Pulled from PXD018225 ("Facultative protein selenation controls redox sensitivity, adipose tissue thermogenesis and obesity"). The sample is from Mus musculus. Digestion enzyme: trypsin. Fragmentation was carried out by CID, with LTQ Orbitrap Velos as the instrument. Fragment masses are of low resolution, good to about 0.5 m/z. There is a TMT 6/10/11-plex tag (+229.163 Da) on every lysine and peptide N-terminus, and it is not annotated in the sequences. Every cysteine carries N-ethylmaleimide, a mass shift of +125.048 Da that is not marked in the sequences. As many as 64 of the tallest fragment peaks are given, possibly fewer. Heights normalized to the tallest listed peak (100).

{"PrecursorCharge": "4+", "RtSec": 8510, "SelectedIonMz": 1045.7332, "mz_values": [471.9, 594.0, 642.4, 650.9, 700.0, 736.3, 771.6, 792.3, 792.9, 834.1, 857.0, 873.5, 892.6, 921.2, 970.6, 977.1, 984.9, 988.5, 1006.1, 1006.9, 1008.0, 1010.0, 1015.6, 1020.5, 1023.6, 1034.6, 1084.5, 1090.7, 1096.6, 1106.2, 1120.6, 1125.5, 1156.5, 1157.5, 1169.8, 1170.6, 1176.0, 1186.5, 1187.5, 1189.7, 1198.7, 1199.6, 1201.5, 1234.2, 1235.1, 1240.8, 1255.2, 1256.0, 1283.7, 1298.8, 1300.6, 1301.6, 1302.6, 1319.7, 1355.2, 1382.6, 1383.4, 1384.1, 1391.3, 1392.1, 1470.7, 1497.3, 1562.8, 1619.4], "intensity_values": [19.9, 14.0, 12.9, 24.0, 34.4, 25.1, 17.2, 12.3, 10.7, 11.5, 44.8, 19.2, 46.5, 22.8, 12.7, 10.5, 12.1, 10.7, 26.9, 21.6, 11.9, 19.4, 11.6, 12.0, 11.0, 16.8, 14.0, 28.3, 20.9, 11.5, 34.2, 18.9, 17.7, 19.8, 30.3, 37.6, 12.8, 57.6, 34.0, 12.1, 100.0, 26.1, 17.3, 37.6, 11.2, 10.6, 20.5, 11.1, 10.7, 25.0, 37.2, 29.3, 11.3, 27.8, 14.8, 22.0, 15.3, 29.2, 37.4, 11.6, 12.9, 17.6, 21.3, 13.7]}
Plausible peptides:
* DEQEETPEIIEQIPASESNVEEM(+15.99)AQAAESQANDVGF 55%
* something else 45%
Annotated peaks: b13²⁺ (892.6), b8-NH3 (1170.6), b19-H2O²⁺ (1176.0), b20²⁺ (1234.2), b9 (1300.6), b9+i (1301.6)